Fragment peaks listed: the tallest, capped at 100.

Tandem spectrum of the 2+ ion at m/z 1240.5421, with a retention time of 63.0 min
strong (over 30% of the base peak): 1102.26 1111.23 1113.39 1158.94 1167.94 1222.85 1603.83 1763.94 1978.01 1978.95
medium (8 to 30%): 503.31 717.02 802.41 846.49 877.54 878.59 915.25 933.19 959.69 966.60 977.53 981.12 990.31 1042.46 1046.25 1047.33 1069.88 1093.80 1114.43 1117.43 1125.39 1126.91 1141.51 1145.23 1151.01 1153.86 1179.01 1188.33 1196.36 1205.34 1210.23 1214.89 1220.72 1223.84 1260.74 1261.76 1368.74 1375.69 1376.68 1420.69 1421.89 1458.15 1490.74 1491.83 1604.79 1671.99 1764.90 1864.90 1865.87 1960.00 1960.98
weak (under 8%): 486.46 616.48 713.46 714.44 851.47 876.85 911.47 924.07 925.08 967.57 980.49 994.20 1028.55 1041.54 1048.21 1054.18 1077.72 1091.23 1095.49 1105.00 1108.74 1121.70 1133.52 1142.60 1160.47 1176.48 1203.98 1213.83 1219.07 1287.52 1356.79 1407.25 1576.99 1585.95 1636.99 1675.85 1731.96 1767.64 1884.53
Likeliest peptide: DLEEC[Carbamidomethyl]YRFFDDLC[Carbamidomethyl]TINEIQ
Estimated confidence: 0.99
Modifications: carbamidomethylation on C5 and carbamidomethylation on C13
Theoretical neutral mass: 2479.0672 Da
Backbone bonds with an ion: 11 of 18
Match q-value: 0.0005
From protein: Uncharacterized protein YerC (yerC, Q7BVT7)
Residues: 23-41
Species: Bacillus subtilis
Observed mass: 2479.070 Da
Specificity: one end was not made by the enzyme
Order taken from the database: D1-L2, E3-R7, N16-E17
Peak assignments: 486.46 y(4)-NH3+ | 503.31 y(4)+ | 616.48 y(5)+ | 877.54 y(7)+ | 933.19 b(14)++ | 966.60 b(7)+ | 967.57 b(7)+ isotope | 1095.49 b(8)-H2O+ | 1102.26 b(17)-H2O++ | 1111.23 b(17)++ | 1126.91 y(17)++ | 1167.94 b(18)++ | 1220.72 y(10)+ | 1260.74 b(9)+ | 1261.76 b(9)+ isotope | 1375.69 b(10)+ | 1376.68 b(10)+ isotope | 1490.74 b(11)+ | 1491.83 b(11)+ isotope | 1603.83 b(12)+ | 1604.79 b(12)+ isotope | 1763.94 b(13)+ | 1764.90 b(13)+ isotope | 1864.90 b(14)+ | 1865.87 b(14)+ isotope | 1960.00 b(15)-H2O+ | 1978.01 b(15)+ | 1978.95 b(15)+ isotope

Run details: In terms of species, the sample is from Bacillus subtilis subsp. subtilis str. 168. Experimental condition: strain: 168 trp+; material: cells (intracellular proteins); extract: Lys-C digest; method: LTQ Orbitrap Elite, CID. The peptide ions were fragmented by CID. Expect fragment mass errors of up to 0.5 m/z.